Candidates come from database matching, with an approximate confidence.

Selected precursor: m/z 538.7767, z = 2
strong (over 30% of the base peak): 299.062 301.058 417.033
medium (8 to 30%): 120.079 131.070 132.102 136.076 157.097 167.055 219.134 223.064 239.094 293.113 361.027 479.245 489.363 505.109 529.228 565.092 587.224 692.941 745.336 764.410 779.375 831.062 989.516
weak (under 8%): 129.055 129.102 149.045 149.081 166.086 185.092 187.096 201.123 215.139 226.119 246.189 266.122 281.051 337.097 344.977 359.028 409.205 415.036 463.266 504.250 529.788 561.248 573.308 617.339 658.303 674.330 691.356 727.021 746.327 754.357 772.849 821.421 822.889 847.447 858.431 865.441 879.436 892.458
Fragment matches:
y1 +L 132.102
y2 +S 219.134
y6 779.375
y7 +L 892.458
y8 +P 989.516
b2 +SP 185.092
b6 745.336
y2-18 201.123
a2 157.097
imm. Y 136.076
Possible peptides:
1. SPLM[+15.9949]YHISL (90%)
Modified residues: oxidation on M4
Monoisotopic mass: 1075.5372 Da
Intensity explained: 13%
Source protein: Inositol 1,4,5-trisphosphate-gated calcium channel ITPR3 (ITPR3, Q14573)
Organism: Homo sapiens
Precursor neutral mass: 1075.539 Da

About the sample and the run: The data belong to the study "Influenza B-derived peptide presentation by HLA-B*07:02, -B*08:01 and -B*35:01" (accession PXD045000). Organism(s): Homo sapiens. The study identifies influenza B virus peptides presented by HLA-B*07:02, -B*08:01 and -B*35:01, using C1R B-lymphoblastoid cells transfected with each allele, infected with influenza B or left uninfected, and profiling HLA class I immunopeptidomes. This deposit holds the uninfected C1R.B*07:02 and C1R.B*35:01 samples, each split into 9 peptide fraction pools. Recorded for this sample: strain: C1R.B*07:02; material: B-lymphoblastoid cells; genotype: transfected with HLA-B*07:02; treatment: uninfected; extract: HLA class I peptides immunopurified with W6/32 antibody; fraction: pool 7. No enzymatic digestion preceded the measurement of these peptides. The instrument was Q Exactive.